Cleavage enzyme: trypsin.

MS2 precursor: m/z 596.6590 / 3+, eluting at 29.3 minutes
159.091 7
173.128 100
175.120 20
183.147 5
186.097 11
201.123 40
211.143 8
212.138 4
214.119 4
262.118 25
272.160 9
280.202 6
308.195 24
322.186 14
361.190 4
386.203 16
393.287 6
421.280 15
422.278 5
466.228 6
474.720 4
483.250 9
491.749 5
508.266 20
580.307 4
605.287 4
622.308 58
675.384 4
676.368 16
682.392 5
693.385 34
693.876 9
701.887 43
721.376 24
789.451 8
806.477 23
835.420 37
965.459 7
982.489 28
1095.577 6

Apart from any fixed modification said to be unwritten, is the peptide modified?
No, none to report.

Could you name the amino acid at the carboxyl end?
Arginine, written R.

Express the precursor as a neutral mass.
The expression (m/z − 1.00728) × 3 evaluates to 1786.955 Da.

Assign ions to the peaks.
a2+ at 173.128 | y4+ at 622.308 | y11++ at 701.887 | b2+ at 201.123 | y6+ at 835.420 | y7+ at 982.489 | int(FN) at 262.118 | y5+ at 721.376 | int(PPL) at 308.195 | b8+ at 806.477 | y1+ at 175.120 | y3+ at 508.266 | b4+ at 386.203 | b7-NH3+ at 676.368 | int(PPLI) at 421.280 | y2+ at 322.186 | b3+ at 272.160 | int(PL) at 211.143 | b8-NH3+ at 789.451 | y7-NH3+ at 965.459 | imm. W at 159.091 | y8+ at 1095.577 | b5-NH3+ at 466.228 | int(PPLIFN) at 682.392 | y7++ at 491.749 | int(NV) at 214.119 | y4-NH3+ at 605.287 | b7-H2O+ at 675.384 | y5++ at 361.190 | b6+ at 580.307

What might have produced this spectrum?
TVANPPLIFNVNWFR, almost certain

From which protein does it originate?
Phosphoenolpyruvate carboxykinase [GTP] (pckG, B2URF0), residues 491 to 505.